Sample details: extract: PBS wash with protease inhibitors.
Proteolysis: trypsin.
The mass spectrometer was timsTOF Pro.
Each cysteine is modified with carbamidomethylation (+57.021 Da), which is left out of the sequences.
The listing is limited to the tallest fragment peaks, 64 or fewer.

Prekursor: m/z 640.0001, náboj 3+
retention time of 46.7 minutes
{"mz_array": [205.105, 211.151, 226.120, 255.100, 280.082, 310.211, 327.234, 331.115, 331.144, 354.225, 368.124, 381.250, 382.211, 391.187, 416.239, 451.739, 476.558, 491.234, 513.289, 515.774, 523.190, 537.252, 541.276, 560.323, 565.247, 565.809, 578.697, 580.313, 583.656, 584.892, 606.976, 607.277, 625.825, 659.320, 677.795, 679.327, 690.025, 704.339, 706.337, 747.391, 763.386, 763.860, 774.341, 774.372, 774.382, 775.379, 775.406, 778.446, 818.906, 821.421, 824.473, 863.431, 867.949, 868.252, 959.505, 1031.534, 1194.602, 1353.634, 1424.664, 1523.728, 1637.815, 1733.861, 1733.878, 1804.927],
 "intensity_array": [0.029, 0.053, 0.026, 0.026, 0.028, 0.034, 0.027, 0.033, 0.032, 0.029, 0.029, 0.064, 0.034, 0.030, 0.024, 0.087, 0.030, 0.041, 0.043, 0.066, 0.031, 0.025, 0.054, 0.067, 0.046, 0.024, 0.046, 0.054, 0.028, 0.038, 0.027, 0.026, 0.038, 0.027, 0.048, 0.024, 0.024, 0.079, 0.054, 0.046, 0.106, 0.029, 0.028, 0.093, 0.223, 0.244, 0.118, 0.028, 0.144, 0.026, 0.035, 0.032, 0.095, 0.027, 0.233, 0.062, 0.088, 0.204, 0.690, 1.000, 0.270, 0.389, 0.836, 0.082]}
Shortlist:
- LAPIVACYAGKPEMLEK(fo), 85%
Calculated monoisotopic mass: 1916.9740 Da; Mass error: +2.3 ppm; Intensity explained: 48%; Observed mass: 1916.978 Da
What each peak is: 310.211 is int. PIV, 331.144 is int. VAC, 381.250 is int. APIV, 451.739 is y(7) 2+, 515.774 is y(9) 2+, 659.320 is y(5)-H2O, 774.372 is y(6), 818.906 is y(14) 2+, 863.431 is b(16)-H2O 2+, 959.505 is b(9), 1353.634 is y(11), 1424.664 is y(12), 1523.728 is y(13), 1733.861 is y(15), 1804.927 is y(16)